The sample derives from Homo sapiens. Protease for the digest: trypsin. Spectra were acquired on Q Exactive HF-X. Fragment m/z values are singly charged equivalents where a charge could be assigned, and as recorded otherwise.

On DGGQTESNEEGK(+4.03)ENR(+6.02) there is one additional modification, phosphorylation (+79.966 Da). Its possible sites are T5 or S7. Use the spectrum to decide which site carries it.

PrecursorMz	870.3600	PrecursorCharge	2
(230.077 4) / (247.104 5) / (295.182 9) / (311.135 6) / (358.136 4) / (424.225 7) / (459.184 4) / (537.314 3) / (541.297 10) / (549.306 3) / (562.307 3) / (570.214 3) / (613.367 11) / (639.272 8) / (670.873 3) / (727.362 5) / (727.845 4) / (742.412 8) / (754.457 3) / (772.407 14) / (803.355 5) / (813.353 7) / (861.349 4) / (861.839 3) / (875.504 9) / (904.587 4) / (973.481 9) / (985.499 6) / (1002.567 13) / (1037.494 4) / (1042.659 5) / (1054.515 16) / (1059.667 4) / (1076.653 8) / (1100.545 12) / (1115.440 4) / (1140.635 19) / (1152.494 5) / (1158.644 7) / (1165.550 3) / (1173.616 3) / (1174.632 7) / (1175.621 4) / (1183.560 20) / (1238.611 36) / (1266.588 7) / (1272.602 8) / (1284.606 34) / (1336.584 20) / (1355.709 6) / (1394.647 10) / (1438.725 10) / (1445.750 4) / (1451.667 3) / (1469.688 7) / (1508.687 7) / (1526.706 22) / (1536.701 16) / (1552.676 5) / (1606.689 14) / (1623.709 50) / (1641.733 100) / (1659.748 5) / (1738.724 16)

Modified at S7: DGGQTES(+79.97)NEEGK(+4.03)ENR(+6.02). What is seen for b5 at 459.184 and y9 at 1152.494 fits S7 and does not fit T5.

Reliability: almost certain
Identified fragments:
- 295.182: y2
- 424.225: y3
- 613.367: y5
- 742.412: y6
- 985.499: y8
- 1152.494: y9
- 230.077: b3
- 358.136: b4
- 459.184: b5
- 1054.515: y9-H3PO4
- 1183.560: y10-H3PO4
- 1284.606: y11-H3PO4
- 1469.688: y13-H3PO4
- 1526.706: y14-H3PO4
- 1606.689: y14-H2O
- 570.214: b6-H2O
- 861.349: prec-H2O²⁺
- 861.839: prec-NH3²⁺